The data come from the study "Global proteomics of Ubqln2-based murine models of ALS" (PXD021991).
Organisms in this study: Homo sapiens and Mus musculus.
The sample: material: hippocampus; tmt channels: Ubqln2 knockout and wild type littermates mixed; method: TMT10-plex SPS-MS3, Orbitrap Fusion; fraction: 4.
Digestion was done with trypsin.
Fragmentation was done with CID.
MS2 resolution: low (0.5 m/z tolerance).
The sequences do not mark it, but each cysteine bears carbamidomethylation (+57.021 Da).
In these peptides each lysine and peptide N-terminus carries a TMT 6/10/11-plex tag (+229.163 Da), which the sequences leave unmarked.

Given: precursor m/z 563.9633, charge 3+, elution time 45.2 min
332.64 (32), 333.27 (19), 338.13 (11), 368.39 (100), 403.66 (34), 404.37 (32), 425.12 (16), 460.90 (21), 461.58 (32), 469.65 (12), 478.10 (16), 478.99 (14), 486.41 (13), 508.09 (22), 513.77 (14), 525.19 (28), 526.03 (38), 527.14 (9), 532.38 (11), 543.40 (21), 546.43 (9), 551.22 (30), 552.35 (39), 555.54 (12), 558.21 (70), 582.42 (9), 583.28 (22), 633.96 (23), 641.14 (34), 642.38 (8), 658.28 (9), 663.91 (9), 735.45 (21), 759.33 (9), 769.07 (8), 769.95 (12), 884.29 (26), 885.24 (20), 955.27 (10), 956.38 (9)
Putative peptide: HALLAADQDTSYR
Reliability: 99%
PTMs: only the fixed ones | Molecular formula: C70[13C]4H117N20[15N]O24 | Theoretical neutral mass: 1688.8685 Da | Explained intensity: 59% | Cleavages seen: 9 of 12 | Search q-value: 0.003 | From protein: DmX-like protein 2 (Dmxl2, Q8BPN8) | Organism: Mus musculus | Observed mass: 1688.868 Da | Specificity: one end was not made by the enzyme
Fragment ions:
- b5^2+, 368.39
- precursor-H2O^3+, 558.21
- y4, 526.03
- y5, 641.14
- b6^2+, 403.66
- b7^2+, 461.58
- b4^2+, 332.64
- b3, 551.22
- b8^2+, 525.19
- y7, 884.29
- b5, 735.45
- y3, 425.12
- y8^2+, 478.10
- y9^2+, 513.77
- y2, 338.13
- y8, 955.27
- y4 isotope, 527.14